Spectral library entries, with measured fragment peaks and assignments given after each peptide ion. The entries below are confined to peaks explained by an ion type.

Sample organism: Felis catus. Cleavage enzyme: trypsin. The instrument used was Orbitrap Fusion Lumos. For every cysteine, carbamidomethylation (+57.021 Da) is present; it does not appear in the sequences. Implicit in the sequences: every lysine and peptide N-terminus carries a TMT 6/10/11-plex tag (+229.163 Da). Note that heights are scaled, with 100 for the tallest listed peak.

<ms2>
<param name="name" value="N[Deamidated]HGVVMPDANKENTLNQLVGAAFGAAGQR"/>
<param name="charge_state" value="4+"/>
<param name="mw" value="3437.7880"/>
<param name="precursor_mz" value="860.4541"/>
<x>101.071 120.080 175.119 186.087 213.086 230.170 243.109 270.142 319.676 345.197 356.193 360.200 369.211 431.236 434.730 482.255 502.276 511.284 539.276 540.774 559.295 601.347 610.350 622.654 638.346 656.340 706.363 709.419 732.048 737.413 755.425 774.735 777.400 811.940 848.438 868.453 876.461 884.462 905.458 933.482 975.004 984.004 987.508 1004.526 1031.534 1040.547 1080.537 1097.568 1117.608 1153.087 1161.597 1218.145 1286.171 1359.709</x>
<ab>4 6 7 3 3 13 8 4 32 31 4 5 55 7 11 6 7 3 7 3 30 3 3 3 23 12 36 3 6 25 3 22 24 14 20 32 15 3 100 15 7 12 3 55 3 17 8 26 11 3 17 3 3 3</ab>
<assignment>"immonium Q" "immonium F" "y1+" "int AN" "int PD" "tag ion" "int NQ" "b3++" "b4++" "b1+" "int LNQ" "y3+" "b5++" "y4+" "b6++" "b2+" "y5+" "a3+" "b3+" "b8++" "y6+" "int NKE" "a4+" "b13+++" "b4+" "b14+++" "y7+" "a5+" "b16+++" "b5+" "int PDANK" "b17+++" "y8+" "b11++" "y9+" "b6+" "b12++" "int PDANKE" "y10+" "b13++" "b14-H2O++" "b14++" "y11-NH3+" "y11+" "b15-H2O++" "b15++" "b8+" "b16++" "y12+" "b17-NH3++" "b17++" "b18++" "y23++" "y14+"</assignment>
</ms2>
Confidence in the match: very high